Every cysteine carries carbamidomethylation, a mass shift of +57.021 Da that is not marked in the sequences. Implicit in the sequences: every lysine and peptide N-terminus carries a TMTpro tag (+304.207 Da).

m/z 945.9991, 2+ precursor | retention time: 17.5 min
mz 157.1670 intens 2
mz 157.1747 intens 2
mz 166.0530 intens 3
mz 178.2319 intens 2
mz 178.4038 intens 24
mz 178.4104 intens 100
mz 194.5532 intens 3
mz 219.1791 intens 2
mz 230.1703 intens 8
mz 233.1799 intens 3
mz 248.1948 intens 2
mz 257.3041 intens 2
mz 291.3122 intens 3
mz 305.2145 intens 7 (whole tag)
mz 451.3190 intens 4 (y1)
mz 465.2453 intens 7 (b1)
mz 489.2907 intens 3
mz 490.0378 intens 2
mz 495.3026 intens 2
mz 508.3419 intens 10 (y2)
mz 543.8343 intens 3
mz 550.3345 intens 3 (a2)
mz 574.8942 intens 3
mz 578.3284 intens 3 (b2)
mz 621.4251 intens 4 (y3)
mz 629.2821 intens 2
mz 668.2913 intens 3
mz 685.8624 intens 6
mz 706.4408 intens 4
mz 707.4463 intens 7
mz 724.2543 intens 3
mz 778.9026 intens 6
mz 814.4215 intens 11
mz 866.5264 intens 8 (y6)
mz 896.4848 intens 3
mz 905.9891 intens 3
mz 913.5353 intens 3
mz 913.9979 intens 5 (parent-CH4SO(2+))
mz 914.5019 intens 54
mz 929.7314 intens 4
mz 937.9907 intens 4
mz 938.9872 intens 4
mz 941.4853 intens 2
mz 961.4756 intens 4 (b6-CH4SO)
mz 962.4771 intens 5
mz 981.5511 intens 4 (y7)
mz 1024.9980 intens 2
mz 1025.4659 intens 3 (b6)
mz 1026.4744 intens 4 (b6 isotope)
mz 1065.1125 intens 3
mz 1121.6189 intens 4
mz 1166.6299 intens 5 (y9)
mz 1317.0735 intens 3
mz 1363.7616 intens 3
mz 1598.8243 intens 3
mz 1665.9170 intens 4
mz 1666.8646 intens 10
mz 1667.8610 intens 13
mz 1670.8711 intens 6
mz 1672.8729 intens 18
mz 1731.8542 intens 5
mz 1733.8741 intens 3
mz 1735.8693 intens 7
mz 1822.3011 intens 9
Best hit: CIM[+15.9949]GQDGTSLGK
ID confidence: probable
Also possible: nothing close
Precursor error: +0.0 ppm
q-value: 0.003
Protein: Serine palmitoyltransferase 2 (SPTLC2, O15270)
Position in protein: 425-436
Taxon: Homo sapiens
Order taken from the database: G4-Q5, G7-S9

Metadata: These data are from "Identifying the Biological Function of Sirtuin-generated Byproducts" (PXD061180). Biological source: Homo sapiens. Sample details: strain: HCT116; material: cell lysate; extract: soluble fraction after 48-58 °C heat gradient; multiplexed treatments: water control, O-acetyl-ADP-ribose, ADP-ribose, nicotinamide, NAD, AMP (1 mM each). Proteins were subjected to digestion with trypsin. Acquisition: HCD on Orbitrap Fusion Lumos.